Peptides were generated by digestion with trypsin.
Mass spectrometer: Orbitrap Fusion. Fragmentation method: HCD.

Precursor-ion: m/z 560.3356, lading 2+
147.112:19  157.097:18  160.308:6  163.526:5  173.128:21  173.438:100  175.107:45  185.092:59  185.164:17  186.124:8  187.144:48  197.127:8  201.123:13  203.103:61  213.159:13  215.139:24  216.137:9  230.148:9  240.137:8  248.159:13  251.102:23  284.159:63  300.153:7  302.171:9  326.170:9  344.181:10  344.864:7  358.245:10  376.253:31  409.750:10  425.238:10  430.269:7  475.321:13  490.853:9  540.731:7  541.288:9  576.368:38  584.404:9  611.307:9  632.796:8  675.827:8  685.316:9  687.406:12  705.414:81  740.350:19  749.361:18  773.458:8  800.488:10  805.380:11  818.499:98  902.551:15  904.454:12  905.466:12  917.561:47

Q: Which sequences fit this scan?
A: TTVLETVKTK (confidence 99%)

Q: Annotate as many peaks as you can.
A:
y(1) 147.11
y(2) 248.16
y(3) 376.25
y(4) 475.32
y(5) 576.37
y(6) 705.41
y(7) 818.50
y(7) 2+ 409.75
y(8) 917.56
b(2) 203.10
b(3) 302.17
y(2)-H2O 230.15
y(3)-H2O 358.25
y(6)-H2O 687.41
y(7)-H2O 800.49
b(2)-H2O 185.09
b(3)-H2O 284.16
a(2) 175.11
internal-TV-CO 173.13
internal-VL-CO 185.16
internal-TV 201.12
internal-VL 213.16
internal-LET-H2O 326.17
internal-LET 344.18

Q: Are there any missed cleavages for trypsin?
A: Missed cleavages: 1; C-terminal to K8.